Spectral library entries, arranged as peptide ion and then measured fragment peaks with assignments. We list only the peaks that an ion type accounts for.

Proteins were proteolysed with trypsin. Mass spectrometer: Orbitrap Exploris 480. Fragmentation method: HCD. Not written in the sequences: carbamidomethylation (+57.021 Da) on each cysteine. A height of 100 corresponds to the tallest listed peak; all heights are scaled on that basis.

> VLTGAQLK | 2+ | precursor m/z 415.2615
101.071 / 18 imm(Q), 129.102 / 22 y1-H2O, 130.086 / 8 y1-NH3, 147.113 / 18 y1
185.165 / 91 a2, 213.160 / 28 b2, 260.197 / 8 y2, 356.721 / 9 y7-H2O++
357.217 / 6 y7-NH3++, 406.256 / 4 parent-H2O++, 459.294 / 5 y4, 516.314 / 20 y5
617.362 / 100 y6, 712.436 / 9 y7-H2O, 730.447 / 20 y7
Match confidence: firm